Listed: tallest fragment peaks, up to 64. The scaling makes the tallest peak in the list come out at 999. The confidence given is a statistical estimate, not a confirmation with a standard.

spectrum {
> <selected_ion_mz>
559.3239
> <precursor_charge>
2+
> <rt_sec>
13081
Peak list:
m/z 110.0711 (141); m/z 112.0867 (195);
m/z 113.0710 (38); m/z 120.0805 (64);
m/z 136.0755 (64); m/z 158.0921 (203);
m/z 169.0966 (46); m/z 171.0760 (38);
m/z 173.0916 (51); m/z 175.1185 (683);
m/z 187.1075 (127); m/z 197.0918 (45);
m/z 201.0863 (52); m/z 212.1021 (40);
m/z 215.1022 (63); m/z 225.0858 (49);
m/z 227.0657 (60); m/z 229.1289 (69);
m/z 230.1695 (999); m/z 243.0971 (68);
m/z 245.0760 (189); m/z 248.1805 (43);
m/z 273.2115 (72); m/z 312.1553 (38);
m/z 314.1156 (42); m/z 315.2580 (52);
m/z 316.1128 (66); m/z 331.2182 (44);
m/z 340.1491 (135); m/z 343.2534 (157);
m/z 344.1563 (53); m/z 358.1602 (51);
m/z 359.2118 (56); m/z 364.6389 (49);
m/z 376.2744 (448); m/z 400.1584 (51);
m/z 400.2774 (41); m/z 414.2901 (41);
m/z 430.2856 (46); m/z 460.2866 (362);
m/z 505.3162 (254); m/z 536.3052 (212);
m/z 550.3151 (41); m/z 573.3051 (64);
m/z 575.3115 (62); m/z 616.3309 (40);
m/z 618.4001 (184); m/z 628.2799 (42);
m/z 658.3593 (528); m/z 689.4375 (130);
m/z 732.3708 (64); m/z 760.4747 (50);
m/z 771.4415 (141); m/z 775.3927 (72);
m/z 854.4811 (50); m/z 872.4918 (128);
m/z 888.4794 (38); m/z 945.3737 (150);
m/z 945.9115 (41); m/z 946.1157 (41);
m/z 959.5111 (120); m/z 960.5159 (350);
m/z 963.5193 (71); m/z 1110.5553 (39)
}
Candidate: [TMT6plex]-LAEDLTAR (0.99)
PTMs: a TMT 6/10/11-plex tag on the N-terminus
Precursor error: -0.8 ppm
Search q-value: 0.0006
Protein's organism: Chlamydomonas reinhardtii
Neutral mass: 1116.633 Da
Stretches of unproven order: none
Matched peaks:
- 230.1695: cleaved tag
- 175.1185: y1
- 658.3593: b4
- 460.2866: y4
- 158.0921: y1-NH3
- 112.0867: immonium R-NH3
- 343.2534: b1
- 771.4415: b5
- 340.1491: int(EDL-H2O)
- 872.4918: b6
- 775.3927: y7
- 229.1289: y2-NH3
- 316.1128: int(AED)
- 575.3115: y5
- 315.2580: a1
- 358.1602: int(EDL)
- 854.4811: b6-H2O
- 414.2901: b2
- 550.3151: precursor-H2O²⁺

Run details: organism=Chlamydomonas reinhardtii. Experimental condition: method: TMT 6-plex, Q Exactive Plus. The enzyme used for digestion was trypsin. Fragmentation technique: HCD.